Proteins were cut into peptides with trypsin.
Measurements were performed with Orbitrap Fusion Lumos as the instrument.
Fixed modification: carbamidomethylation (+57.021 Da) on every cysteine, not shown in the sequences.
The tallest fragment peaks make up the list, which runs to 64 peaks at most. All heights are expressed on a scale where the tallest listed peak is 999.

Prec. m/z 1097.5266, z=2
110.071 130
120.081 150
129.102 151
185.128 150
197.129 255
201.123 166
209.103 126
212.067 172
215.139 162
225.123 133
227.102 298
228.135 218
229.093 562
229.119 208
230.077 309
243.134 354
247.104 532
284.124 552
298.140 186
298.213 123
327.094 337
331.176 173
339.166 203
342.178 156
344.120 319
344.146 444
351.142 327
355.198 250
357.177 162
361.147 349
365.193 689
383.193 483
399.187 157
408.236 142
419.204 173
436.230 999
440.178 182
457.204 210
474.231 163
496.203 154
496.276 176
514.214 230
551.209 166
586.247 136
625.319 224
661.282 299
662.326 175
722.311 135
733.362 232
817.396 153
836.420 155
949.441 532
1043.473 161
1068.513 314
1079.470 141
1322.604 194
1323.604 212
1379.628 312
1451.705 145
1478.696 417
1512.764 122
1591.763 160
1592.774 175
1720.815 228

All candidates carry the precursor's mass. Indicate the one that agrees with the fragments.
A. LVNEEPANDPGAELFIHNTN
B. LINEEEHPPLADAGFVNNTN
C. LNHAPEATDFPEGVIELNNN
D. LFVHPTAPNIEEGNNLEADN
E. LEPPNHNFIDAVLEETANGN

Option: C; peptide: LNHAPEATDFPEGVIELNNN.

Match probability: 99%
Annotation:
  247.104 y2
  361.147 y3
  474.231 y4
  228.135 b2
  365.193 b3
  436.230 b4
  662.326 b6
  733.362 b7
  949.441 b9
  1322.604 b12
  1379.628 b13
  1478.696 b14
  1591.763 b15
  1720.815 b16
  229.093 y2-18
  230.077 y2-17
  344.120 y3-17
  457.204 y4-17
  586.247 y5-17
  419.204 b4-17
  1079.470 b10-17
  408.236 a4
  209.103 internal HA
  215.139 internal IE-28
  225.123 internal IE-18
  227.102 internal PE
  243.134 internal IE
  284.124 internal PEG
  298.140 internal APE
  339.166 internal ELN-18
  342.178 internal LNN
  357.177 internal ELN
  383.193 internal PEGV
  399.187 internal PEAT
  496.276 internal PEGVI
  514.214 internal PEATD
  625.319 internal PEGVIE
  661.282 internal PEATDF
  110.071 Imm-H
  120.081 Imm-F
  1323.604 b12 isotope
  1592.774 b15 isotope